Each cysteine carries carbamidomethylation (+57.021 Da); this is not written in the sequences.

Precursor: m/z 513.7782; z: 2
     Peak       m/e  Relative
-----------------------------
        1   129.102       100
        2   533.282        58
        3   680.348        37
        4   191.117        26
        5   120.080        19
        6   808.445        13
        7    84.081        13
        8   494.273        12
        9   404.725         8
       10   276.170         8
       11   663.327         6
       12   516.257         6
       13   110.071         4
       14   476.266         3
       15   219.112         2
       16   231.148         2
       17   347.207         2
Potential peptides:
- AFKFPFRN (0.90)
Modified residues: none; Elemental formula: C51H71N13O10; Theoretical neutral mass: 1025.5447 Da; Backbone bonds with an ion: 3 of 7; From protein: Large ribosomal subunit protein uL5 (rplE, Q88QM3); Protein positions: 172-179; Protein's organism: Pseudomonas putida; Measured neutral mass: 1025.542 Da; Residues the ladder does not order: A1-F2, P5-N8
Annotated peaks: 84.081 [immonium K-NH3], 120.080 [immonium F], 191.117 [a2], 219.112 [b2], 276.170 [int. FK], 347.207 [b3], 404.725 [y6²⁺], 476.266 [b4-H2O], 494.273 [b4], 516.257 [y4-NH3], 533.282 [y4], 663.327 [y5-NH3], 680.348 [y5], 808.445 [y6]

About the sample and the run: Sample source (organism): Pseudomonas putida KT2440. Sample details: strain: PaW85 (KT2440 isogenic); material: whole cells; genotype: rluA deletion; medium: M9 glucose + casamino acids; time: mid-log phase. Digestion was done with trypsin. The data come from LTQ Orbitrap XL.